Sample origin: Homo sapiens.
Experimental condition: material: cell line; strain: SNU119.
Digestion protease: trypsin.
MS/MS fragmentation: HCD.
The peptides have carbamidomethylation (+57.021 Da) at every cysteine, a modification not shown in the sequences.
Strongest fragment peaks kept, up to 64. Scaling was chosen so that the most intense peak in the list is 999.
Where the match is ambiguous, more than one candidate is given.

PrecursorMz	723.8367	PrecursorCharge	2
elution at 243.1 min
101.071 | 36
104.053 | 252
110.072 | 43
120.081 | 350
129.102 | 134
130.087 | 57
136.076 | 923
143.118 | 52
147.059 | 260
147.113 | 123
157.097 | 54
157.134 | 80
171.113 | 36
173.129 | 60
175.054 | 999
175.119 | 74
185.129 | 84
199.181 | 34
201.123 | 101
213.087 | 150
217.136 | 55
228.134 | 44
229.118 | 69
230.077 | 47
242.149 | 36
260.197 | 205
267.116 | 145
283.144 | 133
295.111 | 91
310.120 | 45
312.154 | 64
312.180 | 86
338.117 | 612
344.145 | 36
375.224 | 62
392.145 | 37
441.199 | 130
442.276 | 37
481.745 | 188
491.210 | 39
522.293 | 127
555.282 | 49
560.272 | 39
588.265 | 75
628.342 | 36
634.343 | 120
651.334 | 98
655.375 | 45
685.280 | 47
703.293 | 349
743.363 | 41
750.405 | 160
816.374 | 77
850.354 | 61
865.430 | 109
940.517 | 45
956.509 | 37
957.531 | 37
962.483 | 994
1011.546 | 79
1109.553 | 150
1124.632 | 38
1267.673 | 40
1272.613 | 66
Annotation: y1 +K = 147.113, y2 +I = 260.197, y3 +D = 375.224, y4 +F = 522.293, y5 +E = 651.334, y6 +V = 750.405, y7 +D = 865.430, y8 +P = 962.483, y8^2 = 481.745, y9 +F = 1109.553, y9^2 = 555.282, y10 +Y = 1272.613, b1 +[+43.0058]-M = 175.054, b2 +Y = 338.117, y1-H2O = 129.102, y1-NH3 = 130.087, a1 = 147.059, a2 = 310.120, int. VE-CO = 201.123, int. PD = 213.087, int. VE = 229.118, int. PDV = 312.154, int. DVE = 344.145, int. EFD = 392.145, int. PDVE = 441.199, int. DVEF = 491.210, int. PDVEF = 588.265, int. PDVEFD = 703.293, imm M = 104.053, imm F = 120.081, imm Y = 136.076
Top hit: [+43.0058]-MYFPDVEFDIK
Chance of being right: 99%
Mods: carbamylation on the N-terminus
Molecular formula: C68H95N13O20S
Error: +3.6 ppm
Share of listed intensity explained: 78%
Backbone bonds with an ion: 10 of 10
From protein: Neuroblast differentiation-associated protein AHNAK (AHNAK, Q09666)
Precursor neutral mass: 1445.659 Da